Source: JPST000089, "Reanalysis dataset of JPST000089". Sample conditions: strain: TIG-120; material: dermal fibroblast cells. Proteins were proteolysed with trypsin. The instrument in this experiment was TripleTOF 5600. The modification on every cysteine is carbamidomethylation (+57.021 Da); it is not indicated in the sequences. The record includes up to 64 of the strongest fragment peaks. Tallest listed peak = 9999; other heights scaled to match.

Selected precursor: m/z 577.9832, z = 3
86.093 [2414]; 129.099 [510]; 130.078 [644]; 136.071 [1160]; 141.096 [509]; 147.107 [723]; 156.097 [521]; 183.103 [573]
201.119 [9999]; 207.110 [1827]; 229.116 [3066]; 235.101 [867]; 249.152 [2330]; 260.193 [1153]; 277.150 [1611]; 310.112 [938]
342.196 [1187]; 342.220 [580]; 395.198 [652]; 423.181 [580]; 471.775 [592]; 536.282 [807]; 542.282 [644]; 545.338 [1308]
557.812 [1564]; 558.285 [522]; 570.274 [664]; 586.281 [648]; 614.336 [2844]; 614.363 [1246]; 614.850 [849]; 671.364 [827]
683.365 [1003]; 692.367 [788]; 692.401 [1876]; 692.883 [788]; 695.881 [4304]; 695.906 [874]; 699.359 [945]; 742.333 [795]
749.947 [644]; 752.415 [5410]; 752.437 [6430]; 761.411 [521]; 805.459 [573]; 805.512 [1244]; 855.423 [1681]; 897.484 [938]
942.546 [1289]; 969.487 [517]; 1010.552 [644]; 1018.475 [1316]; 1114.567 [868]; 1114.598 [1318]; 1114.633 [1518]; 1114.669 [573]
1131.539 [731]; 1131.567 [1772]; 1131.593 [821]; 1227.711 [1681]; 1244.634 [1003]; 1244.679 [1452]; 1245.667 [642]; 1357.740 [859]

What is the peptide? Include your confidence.
DILYIGDHIFGDILK
Certainty: high, 99%

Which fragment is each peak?
752.415 -> y13 2+, 695.881 -> y12 2+, 229.116 -> b2, 614.336 -> y11 2+, 692.401 -> y6, 1114.598 -> y10, 545.338 -> y5, 942.546 -> y8, 342.196 -> b3, 260.193 -> y2, 1244.634 -> b11, 471.775 -> y8 2+

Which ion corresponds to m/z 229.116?
The ion b2 accounts for m/z 229.116: the first 2 residues (DI), charge 1+.

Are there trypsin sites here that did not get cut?
None present.

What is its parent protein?
5'-nucleotidase domain-containing protein 4 (NT5DC4, Q86YG4), residues 311 to 325; the same sequence is also encoded elsewhere (other genes: 1).